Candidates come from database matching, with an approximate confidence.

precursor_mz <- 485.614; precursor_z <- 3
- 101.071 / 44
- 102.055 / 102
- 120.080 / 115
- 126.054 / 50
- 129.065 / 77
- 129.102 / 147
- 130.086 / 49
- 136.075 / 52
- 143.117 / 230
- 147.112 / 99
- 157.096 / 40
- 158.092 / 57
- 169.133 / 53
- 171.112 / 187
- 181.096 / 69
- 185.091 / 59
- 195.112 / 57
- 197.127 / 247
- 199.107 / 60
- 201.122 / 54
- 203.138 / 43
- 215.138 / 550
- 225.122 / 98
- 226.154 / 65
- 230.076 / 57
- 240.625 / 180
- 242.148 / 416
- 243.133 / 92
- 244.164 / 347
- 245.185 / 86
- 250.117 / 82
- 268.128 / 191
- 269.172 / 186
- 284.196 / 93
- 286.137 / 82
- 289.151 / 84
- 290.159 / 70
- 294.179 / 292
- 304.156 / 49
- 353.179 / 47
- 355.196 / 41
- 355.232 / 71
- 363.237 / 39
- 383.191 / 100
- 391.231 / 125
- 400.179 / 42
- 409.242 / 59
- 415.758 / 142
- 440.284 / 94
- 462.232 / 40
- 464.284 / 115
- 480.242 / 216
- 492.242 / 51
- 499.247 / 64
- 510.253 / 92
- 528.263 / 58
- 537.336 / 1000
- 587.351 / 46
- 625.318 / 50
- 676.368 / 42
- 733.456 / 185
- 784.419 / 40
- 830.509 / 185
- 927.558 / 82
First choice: EIPTSPPPVPPVPK
Estimated probability: 0.99
Also possible: none found
Matched intensity: 70% | Observed mass: 1453.820 Da | Residues whose order the peaks leave open: E1-I2, P3-S5, P8-V9, P11-V12
Ions assigned: y1 +K (147.11), y2 +P (244.16), y4 +PV (440.28), y5 +P (537.34), y5^2 (269.17), y7 +PV (733.46), y8 +P (830.51), y8^2 (415.76), y9 +P (927.56), y9^2 (464.28), b2 +EI (243.13), b5 +PTS (528.26), b6 +P (625.32), y1-H2O (129.10), y1-NH3 (130.09), y2-H2O (226.15), b2-H2O (225.12), b5-H2O (510.25), a1 (102.06), a2 (215.14), internal-SP-CO (157.10), internal-PV-CO (169.13), internal-PT-CO (171.11), internal-PT-H2O (181.10), internal-SP (185.09), internal-PP (195.11), internal-PV (197.13), internal-PT (199.11), internal-PTS-H2O (268.13), internal-PTS (286.14), internal-PPV (294.18), internal-PTSP (383.19), internal-PPPV (391.23), internal-PTSPP (480.24), internal-PPVPPV (587.35)

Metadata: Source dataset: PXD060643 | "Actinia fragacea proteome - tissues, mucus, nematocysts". The sample analysed here came from Actinia fragacea. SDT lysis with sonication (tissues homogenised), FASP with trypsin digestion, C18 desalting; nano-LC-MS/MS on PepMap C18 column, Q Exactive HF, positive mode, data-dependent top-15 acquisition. Experimental condition: extract: SDT buffer protein extract, trypsin digest. Digest: trypsin. Spectra from Q Exactive HF.